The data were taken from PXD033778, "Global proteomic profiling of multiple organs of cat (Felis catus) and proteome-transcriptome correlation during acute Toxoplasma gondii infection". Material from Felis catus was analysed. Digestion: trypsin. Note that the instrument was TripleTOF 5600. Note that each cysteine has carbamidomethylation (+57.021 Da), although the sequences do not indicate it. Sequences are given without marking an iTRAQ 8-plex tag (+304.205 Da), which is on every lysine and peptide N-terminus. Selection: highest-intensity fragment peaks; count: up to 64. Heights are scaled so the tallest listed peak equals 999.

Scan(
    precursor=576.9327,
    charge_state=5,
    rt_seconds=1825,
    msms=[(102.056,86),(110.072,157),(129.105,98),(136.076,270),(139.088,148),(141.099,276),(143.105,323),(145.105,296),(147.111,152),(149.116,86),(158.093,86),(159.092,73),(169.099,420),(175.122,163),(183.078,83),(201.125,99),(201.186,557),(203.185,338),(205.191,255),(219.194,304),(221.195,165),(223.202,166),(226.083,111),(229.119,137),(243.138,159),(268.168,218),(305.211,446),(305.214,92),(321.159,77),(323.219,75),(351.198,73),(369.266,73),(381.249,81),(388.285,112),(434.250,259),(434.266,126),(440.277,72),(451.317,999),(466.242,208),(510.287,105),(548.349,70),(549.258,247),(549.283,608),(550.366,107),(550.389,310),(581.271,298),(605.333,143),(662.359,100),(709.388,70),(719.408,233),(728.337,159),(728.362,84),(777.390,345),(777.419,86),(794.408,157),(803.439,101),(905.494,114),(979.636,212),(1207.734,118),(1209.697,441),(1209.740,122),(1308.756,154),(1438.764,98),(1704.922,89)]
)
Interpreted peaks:
y_1+: 451.317
y_2+: 550.389
b_1+: 434.250
b_2+: 549.283
b_3+: 662.359
b_4+: 777.390
b_5+: 1209.697
b_6+: 1308.756
b_7++: 719.408
b_9++: 803.439
int(PAVI): 381.249
int(PAVIE): 510.287
cleaved tag: 305.211
Proposed peptide: EDLDKVEPAVIEAQNAVK
ID confidence: secure
Modified residues: only the fixed ones | Elemental formula: C106[13C]21H214N31[15N]3O40 | Calculated mass: 2879.6372 Da | Error: -3.5 ppm | Intensity explained: 33% | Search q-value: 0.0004 | From protein: AAA+ ATPase domain-containing protein (DYNC1H1, A0ABI7XU61) | Residues: 3280-3297 | Observed mass: 2879.627 Da